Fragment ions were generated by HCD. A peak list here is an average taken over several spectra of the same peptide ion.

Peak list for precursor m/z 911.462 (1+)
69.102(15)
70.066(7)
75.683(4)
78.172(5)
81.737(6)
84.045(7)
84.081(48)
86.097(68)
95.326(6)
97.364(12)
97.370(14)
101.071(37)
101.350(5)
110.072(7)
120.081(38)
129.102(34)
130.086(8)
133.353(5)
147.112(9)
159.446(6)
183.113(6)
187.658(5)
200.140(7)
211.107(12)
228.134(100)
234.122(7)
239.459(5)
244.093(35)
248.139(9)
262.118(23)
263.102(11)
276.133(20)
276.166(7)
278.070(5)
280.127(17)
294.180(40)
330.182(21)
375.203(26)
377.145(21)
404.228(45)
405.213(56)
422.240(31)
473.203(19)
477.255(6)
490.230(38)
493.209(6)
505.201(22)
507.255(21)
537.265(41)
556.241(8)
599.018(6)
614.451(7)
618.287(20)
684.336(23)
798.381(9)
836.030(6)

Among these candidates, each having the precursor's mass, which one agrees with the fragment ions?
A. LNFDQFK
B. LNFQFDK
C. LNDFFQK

(A)
Matched b and y ion counts: 10 for A, 6 for B and 6 for C.

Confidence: very strong, 99%
Fragment ions:
- 84.045: Imm-Q-NH3
- 84.081: Imm-K-NH3
- 86.097: Imm-L/I
- 101.071: Imm-Q
- 120.081: Imm-F
- 129.102: y1-H2O
- 147.112: y1
- 200.140: a2
- 228.134: b2
- 234.122: internal NF-CO
- 244.093: internal DQ
- 248.139: internal QF-CO
- 262.118: internal NF
- 263.102: internal FD
- 276.133: internal QF
- 276.166: y2-H2O
- 294.180: y2
- 375.203: b3
- 377.145: internal NFD
- 404.228: y3-H2O
- 422.240: y3
- 473.203: b4-NH3
- 490.230: b4
- 505.201: internal NFDQ
- 537.265: y4
- 618.287: b5
- 684.336: y5
- 798.381: y6